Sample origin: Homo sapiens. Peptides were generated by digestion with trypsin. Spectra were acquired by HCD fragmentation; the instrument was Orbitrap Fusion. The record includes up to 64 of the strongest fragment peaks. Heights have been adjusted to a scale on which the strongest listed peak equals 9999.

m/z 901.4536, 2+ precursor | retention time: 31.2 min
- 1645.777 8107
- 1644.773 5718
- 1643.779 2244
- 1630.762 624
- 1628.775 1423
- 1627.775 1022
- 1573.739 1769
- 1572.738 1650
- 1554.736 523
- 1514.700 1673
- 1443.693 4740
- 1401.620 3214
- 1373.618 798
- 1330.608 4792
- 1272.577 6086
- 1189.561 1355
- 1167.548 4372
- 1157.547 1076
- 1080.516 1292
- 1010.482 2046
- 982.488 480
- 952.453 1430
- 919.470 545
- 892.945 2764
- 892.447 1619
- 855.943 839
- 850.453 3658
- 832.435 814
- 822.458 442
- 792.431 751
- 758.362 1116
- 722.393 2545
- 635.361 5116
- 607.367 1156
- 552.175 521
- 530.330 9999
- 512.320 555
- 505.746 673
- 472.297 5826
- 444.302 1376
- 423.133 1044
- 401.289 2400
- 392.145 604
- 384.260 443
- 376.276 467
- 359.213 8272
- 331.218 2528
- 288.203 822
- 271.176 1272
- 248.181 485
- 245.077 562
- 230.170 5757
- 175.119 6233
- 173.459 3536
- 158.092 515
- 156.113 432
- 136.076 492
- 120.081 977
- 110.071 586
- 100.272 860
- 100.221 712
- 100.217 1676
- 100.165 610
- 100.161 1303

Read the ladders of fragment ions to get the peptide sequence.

The precursor at m/z 901.4536, charge 2+, has a neutral mass of 1800.893 Da.

From a start of water plus a proton (19.018), the y ions read from the C-terminal end:
y1 175.119: +156.101 = R
y2 288.203: +113.084 = L/I
y3 401.289: +113.086 = L/I
y4 530.330: +129.041 = E
y6 792.431: +262.101 = a gap consistent with D + F
y7 952.453: +160.022 = C(+57.02)
y8 1080.516: +128.063 = Q
y9 1167.548: +87.032 = S
y10 1330.608: +163.060 = Y
y11 1443.693: +113.085 = L/I
Going from the last y ion to the whole peptide (MH+): 358.21 = E with the terminal +229.16

b series read N-terminus first; origin at a proton (1.007):
b1 359.213: +358.206 = E with the terminal +229.16
b2 472.297: +113.084 = L/I
b3 635.361: +163.064 = Y
b4 722.393: +87.032 = S
b5 850.453: +128.060 = Q
b6 1010.482: +160.029 = C(+57.02)
b7 1157.547: +147.065 = F
b8 1272.577: +115.030 = D
b9 1401.620: +129.043 = E
b10 1514.700: +113.080 = L/I
b11 1627.775: +113.075 = L/I
What is left from the last b ion to MH+ less water: 156.11 = R

Matched peptide: (+229.16)-ELYSQC(+57.02)FDELIR. Calculated mass: 1800.892 Da. The steps do not tell L from I, so the letters chosen there are not shown by the ladders.

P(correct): 0.99
Explained peaks: 530.330 (y4), 359.213 (b1), 175.119 (y1), 1272.577 (b8), 472.297 (b2), 230.170 (whole tag), 635.361 (b3), 1330.608 (y10), 1443.693 (y11), 1167.548 (y9), 850.453 (b5), 1401.620 (b9), 892.945 (prec-NH3++), 722.393 (b4), 331.218 (a1), 401.289 (y3), 1010.482 (b6), 1514.700 (b10), 892.447 (prec-H2O++), 952.453 (y7), 1628.775 (b11 iso1), 444.302 (a2), 1080.516 (y8), 271.176 (y2-NH3), 607.367 (a3), 1157.547 (b7), 423.133 (internal-C(+57.02)FD), 1627.775 (b11), 120.081 (Imm-F), 288.203 (y2), 832.435 (b5-H2O), 1373.618 (a9), 792.431 (y6), 392.145 (internal-FDE), 245.077 (internal-DE), 512.320 (y4-H2O), 552.175 (internal-C(+57.02)FDE), 158.092 (y1-NH3), 136.076 (Imm-Y), 982.488 (a6), 384.260 (y3-NH3), 822.458 (a5)